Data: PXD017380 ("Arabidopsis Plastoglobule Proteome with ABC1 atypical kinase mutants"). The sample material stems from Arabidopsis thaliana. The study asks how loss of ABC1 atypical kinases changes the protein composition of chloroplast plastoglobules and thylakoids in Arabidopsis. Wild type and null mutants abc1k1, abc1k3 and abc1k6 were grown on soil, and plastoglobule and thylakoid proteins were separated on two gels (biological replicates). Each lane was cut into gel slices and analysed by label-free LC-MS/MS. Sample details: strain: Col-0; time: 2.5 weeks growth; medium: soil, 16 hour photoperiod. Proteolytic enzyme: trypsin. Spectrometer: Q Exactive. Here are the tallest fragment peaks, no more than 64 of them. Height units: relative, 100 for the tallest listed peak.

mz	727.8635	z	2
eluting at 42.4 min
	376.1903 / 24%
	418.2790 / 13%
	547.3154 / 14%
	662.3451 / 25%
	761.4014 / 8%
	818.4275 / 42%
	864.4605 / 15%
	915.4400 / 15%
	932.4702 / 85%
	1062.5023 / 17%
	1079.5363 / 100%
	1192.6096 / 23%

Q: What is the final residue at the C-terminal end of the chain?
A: Residue: lysine (K).

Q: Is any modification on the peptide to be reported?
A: No, none to report.

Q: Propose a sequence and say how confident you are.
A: DFLFNGVDELGTK
Match probability: 0.99
Other contenders: -

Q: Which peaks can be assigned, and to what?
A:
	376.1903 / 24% b3
	418.2790 / 13% unassigned
	547.3154 / 14% y5
	662.3451 / 25% y6
	761.4014 / 8% y7
	818.4275 / 42% y8
	864.4605 / 15% unassigned
	915.4400 / 15% y9-NH3
	932.4702 / 85% y9
	1062.5023 / 17% y10-NH3
	1079.5363 / 100% y10
	1192.6096 / 23% y11

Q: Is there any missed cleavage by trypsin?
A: None were missed.

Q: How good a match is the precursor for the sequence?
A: The calculated m/z comes out at 727.8617, for an error of +2.4 ppm.

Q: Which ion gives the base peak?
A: Assignment for m/z 1079.5363: y10, i.e. the last 10 residues (FNGVDELGTK), charge 1+.

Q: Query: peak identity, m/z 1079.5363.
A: What appears at m/z 1079.5363 is y10, namely the last 10 residues (FNGVDELGTK), charge 1+.